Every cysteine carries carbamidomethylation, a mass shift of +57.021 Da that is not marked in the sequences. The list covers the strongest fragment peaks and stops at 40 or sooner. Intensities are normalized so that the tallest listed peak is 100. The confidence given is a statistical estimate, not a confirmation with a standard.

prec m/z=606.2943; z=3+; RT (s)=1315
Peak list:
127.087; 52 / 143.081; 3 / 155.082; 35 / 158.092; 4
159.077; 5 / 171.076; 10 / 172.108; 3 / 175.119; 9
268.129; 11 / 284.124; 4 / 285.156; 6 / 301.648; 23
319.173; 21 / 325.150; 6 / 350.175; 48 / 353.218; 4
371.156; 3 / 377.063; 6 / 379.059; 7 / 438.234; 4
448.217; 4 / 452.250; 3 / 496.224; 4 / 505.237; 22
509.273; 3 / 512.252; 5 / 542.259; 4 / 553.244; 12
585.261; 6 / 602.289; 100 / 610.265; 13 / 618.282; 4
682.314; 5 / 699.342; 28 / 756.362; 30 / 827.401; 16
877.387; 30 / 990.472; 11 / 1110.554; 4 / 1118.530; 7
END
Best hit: GPP(ox)GPMGPP(ox)GLAGPPGESGR (0.70)
Ions assigned: 602.289 (y6), 127.087 (a2), 350.175 (y7 2+), 155.082 (b2), 877.387 (b10), 756.362 (y8), 699.342 (y7), 301.648 (y6 2+), 505.237 (y5), 319.173 (y3), 827.401 (y9), 610.265 (b7), 553.244 (b6), 990.472 (b11), 268.129 (b3), 171.076 (internal P(ox)G), 175.119 (y1), 1118.530 (b13), 325.150 (b4), 585.261 (y6-NH3), 682.314 (y7-NH3), 1110.554 (y12), 284.124 (internal PGE), 448.217 (y4), 496.224 (internal PP(ox)GPM), 158.092 (y1-NH3), 509.273 (internal PP(ox)GLAG), 371.156 (internal PGES), 143.081 (internal P(ox)G-CO), 452.250 (internal PP(ox)GLA)

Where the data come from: The biological source of the sample is Homo sapiens. Sample conditions: material: Achilles tendon; extract: fascicle (laser capture). Proteins were proteolysed with trypsin. The mass spectrometer was Q Exactive.